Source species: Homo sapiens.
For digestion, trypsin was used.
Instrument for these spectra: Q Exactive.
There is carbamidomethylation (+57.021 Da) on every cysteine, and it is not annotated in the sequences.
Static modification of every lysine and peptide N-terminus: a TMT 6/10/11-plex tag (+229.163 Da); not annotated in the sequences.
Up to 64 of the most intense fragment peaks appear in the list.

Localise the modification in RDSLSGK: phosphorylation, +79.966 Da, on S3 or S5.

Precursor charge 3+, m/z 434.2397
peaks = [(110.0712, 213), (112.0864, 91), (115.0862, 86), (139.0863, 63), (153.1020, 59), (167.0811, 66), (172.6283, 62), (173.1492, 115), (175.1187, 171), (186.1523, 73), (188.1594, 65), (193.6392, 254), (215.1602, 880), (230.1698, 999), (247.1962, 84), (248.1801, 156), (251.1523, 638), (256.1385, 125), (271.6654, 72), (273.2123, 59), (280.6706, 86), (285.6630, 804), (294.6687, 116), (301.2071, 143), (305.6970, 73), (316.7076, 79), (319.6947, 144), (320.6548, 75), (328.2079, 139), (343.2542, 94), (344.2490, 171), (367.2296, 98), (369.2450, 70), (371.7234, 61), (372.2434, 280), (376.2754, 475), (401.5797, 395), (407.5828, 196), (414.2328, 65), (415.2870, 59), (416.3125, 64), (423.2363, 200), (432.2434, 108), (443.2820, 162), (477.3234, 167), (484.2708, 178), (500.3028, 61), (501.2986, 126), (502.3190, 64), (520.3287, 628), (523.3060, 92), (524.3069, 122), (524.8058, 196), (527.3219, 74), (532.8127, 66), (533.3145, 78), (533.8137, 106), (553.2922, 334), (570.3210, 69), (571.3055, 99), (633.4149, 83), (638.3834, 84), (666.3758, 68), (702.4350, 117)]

Modified at S3: RDS[+79.9663]LSGK. Ion(s) y3 at 520.3287 and y4 at 633.4149: match for S3, no match for S5.

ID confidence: 0.99
Fragment assignments: 376.2754: y1, 520.3287: y3, 633.4149: y4, 193.6392: b1^2, 501.2986: b2, 251.1523: b2^2, 415.2870: y2-H2O, 502.3190: y3-H2O, 702.4350: y5-H3PO4, 484.2708: b2-NH3, 570.3210: b3-H3PO4, 285.6630: b3-H3PO4^2, 414.2328: b6-H3PO4^2, 401.5797: parent-H3PO4^3, 112.0864: immonium R-NH3, 230.1698: tag ion